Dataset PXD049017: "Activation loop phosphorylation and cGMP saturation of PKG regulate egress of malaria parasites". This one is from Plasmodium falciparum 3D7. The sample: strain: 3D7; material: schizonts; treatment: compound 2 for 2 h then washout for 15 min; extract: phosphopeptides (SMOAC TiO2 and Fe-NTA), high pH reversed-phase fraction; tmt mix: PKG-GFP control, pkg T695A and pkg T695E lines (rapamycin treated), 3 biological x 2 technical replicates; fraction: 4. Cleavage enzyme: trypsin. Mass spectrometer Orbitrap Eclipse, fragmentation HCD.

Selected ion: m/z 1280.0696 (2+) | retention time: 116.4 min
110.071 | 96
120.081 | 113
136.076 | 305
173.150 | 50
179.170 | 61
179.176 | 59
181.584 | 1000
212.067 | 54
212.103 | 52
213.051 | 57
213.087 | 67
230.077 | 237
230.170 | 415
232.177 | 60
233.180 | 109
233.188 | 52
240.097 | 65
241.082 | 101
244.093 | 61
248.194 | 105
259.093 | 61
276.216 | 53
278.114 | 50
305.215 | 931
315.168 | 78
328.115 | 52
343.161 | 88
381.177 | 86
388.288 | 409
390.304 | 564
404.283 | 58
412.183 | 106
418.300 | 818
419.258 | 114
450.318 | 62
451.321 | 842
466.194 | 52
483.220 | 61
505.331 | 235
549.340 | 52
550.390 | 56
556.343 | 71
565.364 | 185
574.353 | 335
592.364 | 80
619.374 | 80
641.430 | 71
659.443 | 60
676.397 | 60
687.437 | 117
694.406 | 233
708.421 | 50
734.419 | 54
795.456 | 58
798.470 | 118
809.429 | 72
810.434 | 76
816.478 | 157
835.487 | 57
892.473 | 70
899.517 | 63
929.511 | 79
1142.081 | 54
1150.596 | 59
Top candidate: [TMTpro]-ISS[Phospho]IEM[Oxidation]VS[Phospho]YEMDENK[TMTpro]
Posterior probability: 60%
Alternatives: [TMTpro]-ISS[Phospho]IEM[Oxidation]VSY[Phospho]EMDENK[TMTpro] (30%)
Positional isomers that this scan does not fully resolve.
Species: Plasmodium falciparum
Peak identities (top candidate):
305.215	cleaved tag
451.321	y1
418.300	b1
390.304	a1
574.353	b3-H3PO4
136.076	Y immonium
505.331	b2
694.406	y3
565.364	y2
816.478	b5-H3PO4
687.437	b4-H3PO4
809.429	y4
676.397	y3-H2O